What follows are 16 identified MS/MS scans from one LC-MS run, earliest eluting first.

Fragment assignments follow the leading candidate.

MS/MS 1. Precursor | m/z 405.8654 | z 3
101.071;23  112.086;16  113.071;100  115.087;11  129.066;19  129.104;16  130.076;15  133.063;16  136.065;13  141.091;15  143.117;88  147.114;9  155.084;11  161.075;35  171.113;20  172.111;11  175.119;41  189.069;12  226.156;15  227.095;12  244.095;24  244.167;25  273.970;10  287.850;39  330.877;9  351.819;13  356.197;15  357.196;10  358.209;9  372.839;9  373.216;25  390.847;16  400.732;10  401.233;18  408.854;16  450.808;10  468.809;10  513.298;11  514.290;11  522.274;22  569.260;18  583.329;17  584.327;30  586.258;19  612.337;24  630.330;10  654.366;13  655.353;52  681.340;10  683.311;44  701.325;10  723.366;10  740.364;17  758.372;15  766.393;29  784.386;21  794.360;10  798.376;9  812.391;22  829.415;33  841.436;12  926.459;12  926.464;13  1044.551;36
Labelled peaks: 112.086: immonium R-17 | 129.104: y1-18 | 147.114: y1 | 161.075: a2 | 189.069: b2 | 226.156: y2-18 | 244.167: y2 | 358.209: y3 | 740.364: y6-18 | 758.372: y6 | 812.391: y7-17 | 829.415: y7 | 926.464: y8
Top hit: GMTPAERDNPK
Match probability: 90%
Other candidates: none found
Chemical formula: C49H82N16O18S
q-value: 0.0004
Organism: Corynebacterium glutamicum

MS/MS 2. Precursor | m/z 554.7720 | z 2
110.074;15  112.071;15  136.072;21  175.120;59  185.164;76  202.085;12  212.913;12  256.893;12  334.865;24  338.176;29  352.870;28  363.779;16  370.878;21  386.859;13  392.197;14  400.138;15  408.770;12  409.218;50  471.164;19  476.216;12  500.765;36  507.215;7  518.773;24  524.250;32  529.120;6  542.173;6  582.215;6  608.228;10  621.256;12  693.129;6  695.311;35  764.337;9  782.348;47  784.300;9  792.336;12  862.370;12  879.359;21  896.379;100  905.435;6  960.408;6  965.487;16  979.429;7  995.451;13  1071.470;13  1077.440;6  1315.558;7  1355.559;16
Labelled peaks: 175.120: y1 | 185.164: a2 | 338.176: y2 | 392.197: y3-17 | 409.218: y3 | 507.215: y4-17 | 524.250: y4 | 621.256: y5-17 | 695.311: y6 | 764.337: y7-18 | 782.348: y7 | 879.359: y8-17 | 896.379: y8 | 995.451: y9
Top hit: LVNSGNDAYR
Match probability: 99%
Other candidates: none found
Chemical formula: C46H73N15O17
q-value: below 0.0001
Organism: Corynebacterium glutamicum

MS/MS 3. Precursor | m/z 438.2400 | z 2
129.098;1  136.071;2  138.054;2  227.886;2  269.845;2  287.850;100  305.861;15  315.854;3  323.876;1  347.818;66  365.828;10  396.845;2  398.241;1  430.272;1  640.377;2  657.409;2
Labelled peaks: 430.272: y4 | 640.377: y6-17 | 657.409: y6
Top hit: AM[+15.9949]QVLAAR
Match probability: 90%
Other candidates: none found
Chemical formula: C36H66N12O11S
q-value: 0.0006
Organism: Corynebacterium glutamicum

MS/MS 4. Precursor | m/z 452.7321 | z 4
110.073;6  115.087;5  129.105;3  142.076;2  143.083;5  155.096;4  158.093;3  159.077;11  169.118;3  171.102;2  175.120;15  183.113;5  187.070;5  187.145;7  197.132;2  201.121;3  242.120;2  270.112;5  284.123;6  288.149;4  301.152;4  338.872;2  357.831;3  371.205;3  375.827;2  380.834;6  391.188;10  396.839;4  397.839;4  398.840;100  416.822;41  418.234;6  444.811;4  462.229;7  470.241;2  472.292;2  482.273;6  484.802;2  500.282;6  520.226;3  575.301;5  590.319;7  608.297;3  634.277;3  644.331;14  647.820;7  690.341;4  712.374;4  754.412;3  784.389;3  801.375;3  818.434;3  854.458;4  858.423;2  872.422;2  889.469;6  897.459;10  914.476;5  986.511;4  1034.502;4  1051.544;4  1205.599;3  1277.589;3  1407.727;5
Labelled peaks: 110.073: immonium H | 158.093: y1-17 | 175.120: y1 | 201.121: a2 | 418.234: y4 | 644.331: y6 | 647.820: y11^2+ | 897.459: y8-17 | 914.476: y8 | 1034.502: y9-17 | 1051.544: y9 | 1277.589: y11-17 | 1407.727: y12
Top hit: IDATLNEHNRPEGSVR
Match probability: 90%
Other candidates: none found
Chemical formula: C74H122N26O27
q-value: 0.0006
Organism: Corynebacterium glutamicum

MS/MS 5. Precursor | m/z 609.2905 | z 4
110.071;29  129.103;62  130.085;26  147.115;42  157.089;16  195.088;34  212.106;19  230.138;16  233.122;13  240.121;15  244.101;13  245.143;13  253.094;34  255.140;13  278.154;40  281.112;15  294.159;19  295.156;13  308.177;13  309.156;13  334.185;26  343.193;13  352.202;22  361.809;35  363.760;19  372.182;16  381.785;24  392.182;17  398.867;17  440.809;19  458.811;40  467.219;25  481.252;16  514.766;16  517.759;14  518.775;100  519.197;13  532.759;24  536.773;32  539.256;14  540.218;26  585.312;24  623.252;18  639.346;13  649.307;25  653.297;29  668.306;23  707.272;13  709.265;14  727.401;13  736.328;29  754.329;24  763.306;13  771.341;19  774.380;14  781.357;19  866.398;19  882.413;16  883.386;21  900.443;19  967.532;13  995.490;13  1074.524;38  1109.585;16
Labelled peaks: 110.071: immonium H | 129.103: y1-18 | 130.085: y1-17 | 147.115: y1 | 278.154: y2 | 334.185: b3-18 | 352.202: b3 | 467.219: b4 | 649.307: y5-17 | 653.297: b6 | 736.328: b7-18 | 754.329: b7 | 882.413: y15-18^2+ | 995.490: b9
Top hit: LTHDGETQLKQDSNSNQM[+15.9949]IMK
Match probability: 85%
Other candidates: none found
Chemical formula: C98H164N30O38S2
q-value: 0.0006
Organism: Corynebacterium glutamicum

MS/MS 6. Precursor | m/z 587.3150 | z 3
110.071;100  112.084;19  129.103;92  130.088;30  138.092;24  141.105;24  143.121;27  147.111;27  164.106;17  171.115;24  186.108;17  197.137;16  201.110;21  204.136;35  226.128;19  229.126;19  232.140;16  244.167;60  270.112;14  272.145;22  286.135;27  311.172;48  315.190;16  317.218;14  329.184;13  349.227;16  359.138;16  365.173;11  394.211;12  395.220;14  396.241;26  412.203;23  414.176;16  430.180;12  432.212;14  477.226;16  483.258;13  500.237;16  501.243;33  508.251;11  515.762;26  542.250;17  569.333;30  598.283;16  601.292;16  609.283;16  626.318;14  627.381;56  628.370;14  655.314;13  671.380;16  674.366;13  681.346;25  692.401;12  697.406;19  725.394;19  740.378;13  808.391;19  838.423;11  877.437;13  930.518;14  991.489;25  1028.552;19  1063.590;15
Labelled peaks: 110.071: immonium H | 129.103: y1-18 | 130.088: y1-17 | 147.111: y1 | 204.136: y2 | 317.218: y3 | 627.381: y6 | 808.391: b8-18
Top hit: IDPAKDADGLHPVNLGK
Match probability: 90%
Other candidates: none found
Chemical formula: C77H126N22O25
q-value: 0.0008
Organism: Corynebacterium glutamicum

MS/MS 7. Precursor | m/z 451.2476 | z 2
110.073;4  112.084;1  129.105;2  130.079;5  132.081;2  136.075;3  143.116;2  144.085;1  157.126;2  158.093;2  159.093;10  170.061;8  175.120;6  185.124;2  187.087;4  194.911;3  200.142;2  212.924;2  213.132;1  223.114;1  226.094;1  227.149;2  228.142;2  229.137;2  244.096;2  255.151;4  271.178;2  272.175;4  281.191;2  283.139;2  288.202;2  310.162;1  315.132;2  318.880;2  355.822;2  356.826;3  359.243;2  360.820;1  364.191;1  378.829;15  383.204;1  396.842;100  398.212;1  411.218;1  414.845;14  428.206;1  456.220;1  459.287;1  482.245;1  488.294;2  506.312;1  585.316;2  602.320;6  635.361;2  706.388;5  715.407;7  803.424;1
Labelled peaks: 158.093: y1-17 | 159.093: immonium W | 175.120: y1 | 271.178: y2-17 | 272.175: a2 | 288.202: y2 | 359.243: y3 | 602.320: y5 | 715.407: y6
Top hit: WLNEALR
Match probability: 99%
Other candidates: none found
Chemical formula: C41H64N12O11
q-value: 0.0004
Organism: Corynebacterium glutamicum

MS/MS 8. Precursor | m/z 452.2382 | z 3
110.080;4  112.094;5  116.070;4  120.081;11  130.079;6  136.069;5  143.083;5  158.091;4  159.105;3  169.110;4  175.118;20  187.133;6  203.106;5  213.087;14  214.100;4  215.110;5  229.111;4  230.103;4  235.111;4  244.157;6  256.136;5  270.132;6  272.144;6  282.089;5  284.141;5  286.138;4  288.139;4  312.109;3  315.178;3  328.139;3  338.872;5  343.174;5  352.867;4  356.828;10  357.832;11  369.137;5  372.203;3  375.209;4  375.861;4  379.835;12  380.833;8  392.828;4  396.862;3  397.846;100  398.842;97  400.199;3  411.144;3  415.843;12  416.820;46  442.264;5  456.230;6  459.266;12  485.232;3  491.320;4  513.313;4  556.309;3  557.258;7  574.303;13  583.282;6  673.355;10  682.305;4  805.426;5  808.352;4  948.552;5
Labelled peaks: 158.091: y1-17 | 175.118: y1 | 459.266: y4 | 557.258: y5-17 | 574.303: y5 | 583.282: b6 | 673.355: y6
Top hit: VGVDPDVVDNVAR
Match probability: 90%
Other candidates: none found
Chemical formula: C57H95N17O21
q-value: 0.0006
Organism: Corynebacterium glutamicum

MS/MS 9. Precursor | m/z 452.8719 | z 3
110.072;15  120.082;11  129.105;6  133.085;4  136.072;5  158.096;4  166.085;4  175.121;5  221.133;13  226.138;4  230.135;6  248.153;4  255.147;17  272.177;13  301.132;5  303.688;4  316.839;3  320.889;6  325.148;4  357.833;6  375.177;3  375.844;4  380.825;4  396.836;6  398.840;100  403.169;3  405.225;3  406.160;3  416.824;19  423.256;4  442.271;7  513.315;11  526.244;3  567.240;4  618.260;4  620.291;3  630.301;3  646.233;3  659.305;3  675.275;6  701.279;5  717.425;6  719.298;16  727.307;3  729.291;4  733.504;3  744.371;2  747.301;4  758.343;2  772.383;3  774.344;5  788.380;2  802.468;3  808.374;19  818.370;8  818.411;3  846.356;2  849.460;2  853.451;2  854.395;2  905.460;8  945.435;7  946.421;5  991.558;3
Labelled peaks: 110.072: immonium H | 120.082: immonium F | 158.096: y1-17 | 175.121: y1 | 255.147: y2-17 | 272.177: y2 | 808.374: y6 | 945.435: y7
Top hit: TFYHFEEMPR
Match probability: 90%
Other candidates: none found
Chemical formula: C63H85N15O17S
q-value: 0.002
Organism: Corynebacterium glutamicum

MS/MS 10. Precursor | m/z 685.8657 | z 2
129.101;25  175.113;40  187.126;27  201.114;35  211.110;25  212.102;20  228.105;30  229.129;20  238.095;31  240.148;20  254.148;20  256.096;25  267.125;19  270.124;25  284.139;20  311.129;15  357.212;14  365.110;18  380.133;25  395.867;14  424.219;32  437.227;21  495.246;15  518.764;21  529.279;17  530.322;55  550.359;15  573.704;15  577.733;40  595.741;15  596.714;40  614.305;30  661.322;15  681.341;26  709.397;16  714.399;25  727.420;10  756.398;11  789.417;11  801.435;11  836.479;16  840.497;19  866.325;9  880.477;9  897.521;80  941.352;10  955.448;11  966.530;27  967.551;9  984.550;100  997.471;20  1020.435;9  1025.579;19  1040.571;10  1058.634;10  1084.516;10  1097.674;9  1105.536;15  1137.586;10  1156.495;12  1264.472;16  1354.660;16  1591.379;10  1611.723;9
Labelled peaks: 256.096: b3-18 | 530.322: y4 | 840.497: y7 | 880.477: y8-17 | 897.521: y8 | 966.530: y9-18 | 984.550: y9
Top hit: DGTLSGPNVELLR
Match probability: 90%
Other candidates: none found
Chemical formula: C58H99N17O21
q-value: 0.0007
Organism: Corynebacterium glutamicum

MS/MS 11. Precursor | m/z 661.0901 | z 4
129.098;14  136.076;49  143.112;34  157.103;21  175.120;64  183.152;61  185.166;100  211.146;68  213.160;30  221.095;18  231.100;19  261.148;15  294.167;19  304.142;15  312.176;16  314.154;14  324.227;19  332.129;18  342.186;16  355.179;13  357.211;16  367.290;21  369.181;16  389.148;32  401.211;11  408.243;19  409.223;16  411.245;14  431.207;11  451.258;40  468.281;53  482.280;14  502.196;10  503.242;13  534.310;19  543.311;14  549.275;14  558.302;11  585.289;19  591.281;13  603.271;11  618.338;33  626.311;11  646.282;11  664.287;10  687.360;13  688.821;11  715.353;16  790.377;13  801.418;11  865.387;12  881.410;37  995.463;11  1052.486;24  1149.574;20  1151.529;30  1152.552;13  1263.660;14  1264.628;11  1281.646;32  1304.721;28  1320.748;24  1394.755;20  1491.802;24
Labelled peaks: 136.076: immonium Y | 175.120: y1 | 185.166: a2 | 213.160: b2 | 324.227: int(PII) | 451.258: y3-17 | 468.281: y3 | 881.410: y7-17 | 995.463: y8-17 | 1052.486: y9-17 | 1151.529: y10-17 | 1263.660: y11-18 | 1264.628: y23^2+ | 1281.646: y11 | 1394.755: y12 | 1491.802: y13
Top hit: LVEGYGLTETSPIIVGNPMSDHRR
Match probability: 90%
Other candidates: none found
Chemical formula: C114H185N33O37S
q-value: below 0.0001
Organism: Corynebacterium glutamicum

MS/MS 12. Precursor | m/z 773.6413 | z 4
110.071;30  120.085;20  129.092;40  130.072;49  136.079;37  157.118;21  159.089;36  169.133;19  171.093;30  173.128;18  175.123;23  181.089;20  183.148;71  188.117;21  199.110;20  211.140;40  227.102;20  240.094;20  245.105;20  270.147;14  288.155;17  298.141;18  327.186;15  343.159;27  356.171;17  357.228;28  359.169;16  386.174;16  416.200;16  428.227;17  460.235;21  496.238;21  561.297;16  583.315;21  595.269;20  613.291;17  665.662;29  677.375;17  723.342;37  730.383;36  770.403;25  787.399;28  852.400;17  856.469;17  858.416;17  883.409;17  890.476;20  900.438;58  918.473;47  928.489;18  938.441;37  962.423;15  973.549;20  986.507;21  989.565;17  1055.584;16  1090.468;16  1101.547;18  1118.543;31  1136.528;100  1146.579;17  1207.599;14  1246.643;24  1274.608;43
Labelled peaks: 159.089: immonium W | 173.128: a2 | 270.147: int(APT) | 288.155: int(TSV) | 298.141: y4^2+ | 357.228: b3 | 359.169: int(TWA) | 723.342: y6 | 730.383: b6 | 890.476: a8 | 918.473: b8 | 938.441: y8 | 1118.543: y10-18 | 1136.528: y10
Top hit: TVRFPETSVAGEPIITWAPTSQGAEQYR
Match probability: 90%
Other candidates: none found
Chemical formula: C138H211N37O44
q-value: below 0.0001
Organism: Corynebacterium glutamicum

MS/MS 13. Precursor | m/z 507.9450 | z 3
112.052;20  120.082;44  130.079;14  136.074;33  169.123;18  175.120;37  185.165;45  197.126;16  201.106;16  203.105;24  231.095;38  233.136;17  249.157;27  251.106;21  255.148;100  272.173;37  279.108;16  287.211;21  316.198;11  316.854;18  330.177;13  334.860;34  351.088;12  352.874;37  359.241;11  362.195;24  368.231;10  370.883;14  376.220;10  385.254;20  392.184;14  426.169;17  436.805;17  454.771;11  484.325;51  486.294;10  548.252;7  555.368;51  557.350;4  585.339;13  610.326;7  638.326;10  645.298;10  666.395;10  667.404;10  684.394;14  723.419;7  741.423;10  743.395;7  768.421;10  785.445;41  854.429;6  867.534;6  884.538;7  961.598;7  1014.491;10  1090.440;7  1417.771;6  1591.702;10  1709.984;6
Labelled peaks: 120.082: immonium F | 136.074: immonium Y | 175.120: y1 | 185.165: a2 | 255.148: y2-17 | 272.173: y2 | 368.231: y3-17 | 376.220: b3 | 385.254: y3 | 392.184: int(LYD) | 426.169: int(YDF) | 484.325: y4 | 555.368: y5 | 610.326: a5 | 638.326: b5 | 666.395: y6-18 | 684.394: y6 | 768.421: y7-17 | 785.445: y7
Top hit: VLYDFVTEAVLPR
Match probability: 99%
Other candidates: none found
Chemical formula: C72H112N16O20
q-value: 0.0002
Organism: Corynebacterium glutamicum

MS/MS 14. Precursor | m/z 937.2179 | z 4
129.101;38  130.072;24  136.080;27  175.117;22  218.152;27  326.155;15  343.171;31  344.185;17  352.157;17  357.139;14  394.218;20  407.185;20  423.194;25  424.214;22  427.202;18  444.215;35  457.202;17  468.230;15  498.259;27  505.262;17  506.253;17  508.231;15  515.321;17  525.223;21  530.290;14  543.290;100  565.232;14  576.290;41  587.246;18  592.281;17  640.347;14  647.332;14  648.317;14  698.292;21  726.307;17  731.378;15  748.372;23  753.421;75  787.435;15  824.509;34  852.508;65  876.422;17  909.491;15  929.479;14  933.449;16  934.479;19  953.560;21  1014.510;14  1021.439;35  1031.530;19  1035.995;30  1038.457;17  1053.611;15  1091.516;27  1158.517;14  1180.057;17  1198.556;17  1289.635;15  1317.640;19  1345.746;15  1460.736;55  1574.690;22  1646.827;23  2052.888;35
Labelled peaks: 129.101: y1-18 | 218.152: y2 | 343.171: b3 | 427.202: b4-17 | 444.215: b4 | 505.262: y5 | 543.290: b5 | 576.290: y6 | 640.347: b6 | 647.332: y7 | 748.372: y8 | 753.421: b7 | 852.508: b8 | 933.449: y10 | 953.560: b9 | 1035.995: b18^2+ | 1091.516: y12 | 1460.736: b13 | 1646.827: b14
Top hit: RADTVPLVTQTYDWEHGTMVGALLASGQTAASAEAK
Match probability: 90%
Other candidates: none found
Chemical formula: C162H257N45O55S
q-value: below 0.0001
Organism: Corynebacterium glutamicum

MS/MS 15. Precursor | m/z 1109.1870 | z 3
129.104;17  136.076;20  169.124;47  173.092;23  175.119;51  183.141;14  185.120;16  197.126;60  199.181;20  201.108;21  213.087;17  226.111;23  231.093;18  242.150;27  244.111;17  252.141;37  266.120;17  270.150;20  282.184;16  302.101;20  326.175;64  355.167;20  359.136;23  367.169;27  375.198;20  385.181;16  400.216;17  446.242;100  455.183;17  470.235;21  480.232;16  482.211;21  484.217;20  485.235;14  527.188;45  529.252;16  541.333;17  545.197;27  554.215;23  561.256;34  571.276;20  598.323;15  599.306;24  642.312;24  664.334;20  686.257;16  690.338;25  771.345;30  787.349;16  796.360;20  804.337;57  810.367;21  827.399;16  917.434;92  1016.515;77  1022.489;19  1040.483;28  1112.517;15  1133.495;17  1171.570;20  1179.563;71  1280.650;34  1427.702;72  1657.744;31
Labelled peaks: 136.076: immonium Y | 175.119: y1 | 199.181: a2 | 375.198: y3 | 446.242: y4 | 561.256: y5 | 599.306: int(PVETAT) | 771.345: b7 | 804.337: y7 | 917.434: y8 | 1016.515: y9 | 1022.489: b10-18 | 1040.483: b10 | 1179.563: y10 | 1427.702: y12 | 1657.744: y14
Top hit: ILQDGEDPATMPVETATEFTYVINEDAAER
Match probability: 90%
Other candidates: none found
Chemical formula: C143H221N35O54S
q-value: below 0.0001
Organism: Corynebacterium glutamicum

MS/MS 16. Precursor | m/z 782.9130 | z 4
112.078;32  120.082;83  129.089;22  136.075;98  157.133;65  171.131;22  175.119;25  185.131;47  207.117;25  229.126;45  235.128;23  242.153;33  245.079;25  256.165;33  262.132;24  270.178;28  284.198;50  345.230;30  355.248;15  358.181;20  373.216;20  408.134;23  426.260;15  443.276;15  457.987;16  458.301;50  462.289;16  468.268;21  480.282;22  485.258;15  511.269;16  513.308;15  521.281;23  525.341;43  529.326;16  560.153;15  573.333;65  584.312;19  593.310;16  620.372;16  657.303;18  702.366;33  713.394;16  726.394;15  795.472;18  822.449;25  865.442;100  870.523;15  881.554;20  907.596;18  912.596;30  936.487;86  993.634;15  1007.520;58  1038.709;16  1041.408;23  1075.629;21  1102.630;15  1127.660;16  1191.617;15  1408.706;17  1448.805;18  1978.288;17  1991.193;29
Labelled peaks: 120.082: immonium F | 136.075: immonium Y | 157.133: a2 | 175.119: y1 | 185.131: b2 | 229.126: y2-17 | 245.079: int(ED) | 256.165: int(AAI) | 284.198: b3 | 345.230: y3 | 458.301: y4 | 525.341: b6 | 573.333: y5 | 702.366: y6 | 865.442: y7 | 936.487: y8 | 1007.520: y9
Top hit: ALVVAAIKETEKMNFSEFLAAYEDIVAR
Match probability: 90%
Other candidates: none found
Chemical formula: C142H226N34O43S
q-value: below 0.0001
Organism: Corynebacterium glutamicum

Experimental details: Sample origin: Corynebacterium glutamicum ATCC 13032. The study examines how the soil bacterium Corynebacterium glutamicum adjusts its proteome to iron limitation during growth in glucose minimal medium. Wild-type cells were grown with regular (36 µM) or low (1 µM) iron in biological triplicates, with technical replicates, and harvested in late exponential phase. They were analysed by shotgun nanoLC-MS/MS and SWATH-MS quantification. Cells disrupted by bead beating; soluble proteins digested in solution with trypsin; ultrafiltered through a 10 kDa filter; nanoLC-MS/MS shotgun (DDA) and SWATH-MS on a TripleTOF 6600. Conditions of this sample: strain: ATCC 13032; genotype: wild type; material: cells; medium: glucose minimal medium; time: late exponential phase; treatment: regular iron; dose: 36 µM iron. Digest: trypsin. The instrument in this experiment was TripleTOF 6600.